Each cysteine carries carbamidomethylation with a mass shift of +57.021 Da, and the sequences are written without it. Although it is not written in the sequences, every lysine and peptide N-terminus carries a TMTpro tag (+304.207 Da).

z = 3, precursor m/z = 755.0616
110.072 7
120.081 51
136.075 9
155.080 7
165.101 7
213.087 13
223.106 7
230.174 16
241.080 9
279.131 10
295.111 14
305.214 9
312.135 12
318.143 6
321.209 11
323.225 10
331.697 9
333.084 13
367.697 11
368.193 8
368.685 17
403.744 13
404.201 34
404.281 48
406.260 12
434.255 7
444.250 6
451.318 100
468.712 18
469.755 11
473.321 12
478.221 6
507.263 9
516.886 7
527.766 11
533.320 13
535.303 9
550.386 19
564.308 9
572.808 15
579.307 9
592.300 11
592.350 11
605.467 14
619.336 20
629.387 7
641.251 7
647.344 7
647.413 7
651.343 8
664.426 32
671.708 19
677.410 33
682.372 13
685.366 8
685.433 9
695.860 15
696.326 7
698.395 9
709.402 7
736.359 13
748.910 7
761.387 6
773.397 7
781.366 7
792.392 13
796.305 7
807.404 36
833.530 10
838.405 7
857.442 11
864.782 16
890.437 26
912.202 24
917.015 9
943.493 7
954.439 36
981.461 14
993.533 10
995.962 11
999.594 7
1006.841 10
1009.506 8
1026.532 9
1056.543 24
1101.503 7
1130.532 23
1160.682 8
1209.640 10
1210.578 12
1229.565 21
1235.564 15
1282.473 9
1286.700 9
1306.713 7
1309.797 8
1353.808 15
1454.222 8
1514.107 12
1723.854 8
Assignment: VCGDAM(+15.99)FQLQENVK [near certain, 99%]
Mass error: -0.2 ppm
Explained intensity: 31%
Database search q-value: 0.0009
From protein: Integrin alpha-7 (ITGA7, Q13683)
Residues: 614-627
Species: Homo sapiens
Stretches of unproven order: G3-D4, L9-E11
Fragment matches:
  120.08 imm F
  305.21 intact tag
  333.08 internal CGD
  404.28 b1
  451.32 y1
  550.39 y2
  564.31 b2
  647.41 y3-NH3
  664.43 y3
  736.36 b4
  807.40 b5
  890.44 b6-CH4SO
  954.44 b6
  1101.50 b7
  1229.57 b8

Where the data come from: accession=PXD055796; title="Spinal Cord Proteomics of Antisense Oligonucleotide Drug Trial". Species sampled: Homo sapiens. Sample conditions: run type: fraction series; material: spinal cord tissue; extract: high-pH reversed-phase peptide fraction; fraction: 87. The peptides result from digestion with trypsin. The instrument in this experiment was Orbitrap Astral; ions were fragmented by HCD.